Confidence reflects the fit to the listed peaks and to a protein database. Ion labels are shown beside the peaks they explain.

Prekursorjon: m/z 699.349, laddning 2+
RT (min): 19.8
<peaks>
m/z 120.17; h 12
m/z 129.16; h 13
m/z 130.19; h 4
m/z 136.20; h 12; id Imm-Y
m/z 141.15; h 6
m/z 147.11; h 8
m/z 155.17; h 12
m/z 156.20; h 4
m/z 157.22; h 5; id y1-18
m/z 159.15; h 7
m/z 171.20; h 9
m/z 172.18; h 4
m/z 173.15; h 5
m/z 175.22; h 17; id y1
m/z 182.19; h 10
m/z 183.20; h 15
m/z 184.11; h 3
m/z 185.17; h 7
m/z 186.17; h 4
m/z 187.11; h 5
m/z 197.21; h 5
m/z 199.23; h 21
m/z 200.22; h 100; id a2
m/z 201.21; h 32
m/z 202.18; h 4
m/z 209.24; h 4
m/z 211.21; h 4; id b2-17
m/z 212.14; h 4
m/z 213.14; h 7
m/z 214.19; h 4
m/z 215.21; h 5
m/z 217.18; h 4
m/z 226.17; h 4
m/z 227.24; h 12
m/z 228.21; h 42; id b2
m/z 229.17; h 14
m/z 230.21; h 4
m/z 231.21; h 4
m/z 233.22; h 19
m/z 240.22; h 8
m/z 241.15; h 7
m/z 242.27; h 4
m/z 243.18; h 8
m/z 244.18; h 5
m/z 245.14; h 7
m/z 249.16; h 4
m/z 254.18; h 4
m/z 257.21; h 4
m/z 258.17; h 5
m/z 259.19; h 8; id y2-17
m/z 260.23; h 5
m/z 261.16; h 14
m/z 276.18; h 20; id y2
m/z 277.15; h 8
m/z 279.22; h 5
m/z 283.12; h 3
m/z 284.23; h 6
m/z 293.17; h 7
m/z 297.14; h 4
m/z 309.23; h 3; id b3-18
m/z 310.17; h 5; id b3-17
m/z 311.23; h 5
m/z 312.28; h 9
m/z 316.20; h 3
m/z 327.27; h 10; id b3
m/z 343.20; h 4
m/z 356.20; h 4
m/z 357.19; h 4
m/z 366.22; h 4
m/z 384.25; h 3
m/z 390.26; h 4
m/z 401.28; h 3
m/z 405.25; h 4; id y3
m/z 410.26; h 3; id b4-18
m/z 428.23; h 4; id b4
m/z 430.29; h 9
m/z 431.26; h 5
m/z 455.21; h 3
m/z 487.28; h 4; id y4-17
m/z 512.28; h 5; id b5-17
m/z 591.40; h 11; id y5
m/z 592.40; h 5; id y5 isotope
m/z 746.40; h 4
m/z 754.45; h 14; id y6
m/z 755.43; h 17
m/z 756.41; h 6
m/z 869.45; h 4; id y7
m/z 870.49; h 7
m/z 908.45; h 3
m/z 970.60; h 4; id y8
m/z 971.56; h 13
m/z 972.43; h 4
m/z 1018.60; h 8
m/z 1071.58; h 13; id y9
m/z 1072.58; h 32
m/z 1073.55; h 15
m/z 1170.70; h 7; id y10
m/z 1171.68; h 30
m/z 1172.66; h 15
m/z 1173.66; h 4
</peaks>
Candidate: NIVTTDYSVETR 0.99
Monoisotopic mass: 1396.6834 Da; Matched intensity: 34%; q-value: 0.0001; Organism: Apis mellifera; Order taken from the database: N1-I2, S8-V9

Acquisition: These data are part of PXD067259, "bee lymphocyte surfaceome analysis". Sample origin: Apis mellifera. The study maps the cell surface proteome (surfaceome) of honey bee hemocytes to catalogue proteins that mediate immune cell interactions. Hemocytes were shaved with trypsin to release surface peptides, which were analysed by shotgun proteomics alongside transcriptomics. The peptides come from proteins digested with trypsin. Fragmentation: HCD; instrument: Orbitrap Exploris 240. Fragments were measured at unit resolution, so match them within 0.5 m/z.